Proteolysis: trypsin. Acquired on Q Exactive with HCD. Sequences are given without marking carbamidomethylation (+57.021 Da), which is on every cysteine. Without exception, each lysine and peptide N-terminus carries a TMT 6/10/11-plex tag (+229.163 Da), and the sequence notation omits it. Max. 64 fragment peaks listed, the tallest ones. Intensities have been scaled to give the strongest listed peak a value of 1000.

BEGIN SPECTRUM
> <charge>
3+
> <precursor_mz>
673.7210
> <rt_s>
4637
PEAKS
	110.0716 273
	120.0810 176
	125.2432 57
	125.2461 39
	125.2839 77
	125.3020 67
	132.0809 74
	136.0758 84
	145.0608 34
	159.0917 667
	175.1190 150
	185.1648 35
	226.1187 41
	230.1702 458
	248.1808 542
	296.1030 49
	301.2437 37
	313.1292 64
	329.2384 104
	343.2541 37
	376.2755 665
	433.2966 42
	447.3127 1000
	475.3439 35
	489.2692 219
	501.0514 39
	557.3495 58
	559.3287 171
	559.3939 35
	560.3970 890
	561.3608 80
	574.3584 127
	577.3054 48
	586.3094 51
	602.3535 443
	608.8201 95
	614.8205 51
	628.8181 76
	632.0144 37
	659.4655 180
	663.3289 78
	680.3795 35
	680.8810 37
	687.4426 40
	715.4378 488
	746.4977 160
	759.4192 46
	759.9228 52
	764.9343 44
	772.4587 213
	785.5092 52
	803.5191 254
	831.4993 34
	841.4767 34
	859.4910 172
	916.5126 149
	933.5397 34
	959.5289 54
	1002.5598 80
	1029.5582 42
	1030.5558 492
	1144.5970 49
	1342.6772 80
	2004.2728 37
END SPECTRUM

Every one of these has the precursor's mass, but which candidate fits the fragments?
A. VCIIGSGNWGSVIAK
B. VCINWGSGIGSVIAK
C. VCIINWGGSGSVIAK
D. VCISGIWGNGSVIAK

Answer: A, VCIIGSGNWGSVIAK. b and y ions that find a matching peak: 14 for A, 9 for B, 10 for C and 10 for D.

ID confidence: 0.99
Ions assigned: 376.2755 -> y1, 447.3127 -> y2, 560.3970 -> y3, 659.4655 -> y4, 746.4977 -> y5, 803.5191 -> y6, 329.2384 -> b1, 489.2692 -> b2, 602.3535 -> b3, 715.4378 -> b4, 772.4587 -> b5, 859.4910 -> b6, 916.5126 -> b7, 1030.5558 -> b8, 785.5092 -> y6-H2O, 841.4767 -> b6-H2O, 1342.6772 -> b11-H2O, 301.2437 -> a1, 574.3584 -> a3, 687.4426 -> a4, 831.4993 -> a6, 1002.5598 -> a8, 145.0608 -> GS internal, 159.0917 -> immonium W, 230.1702 -> tag ion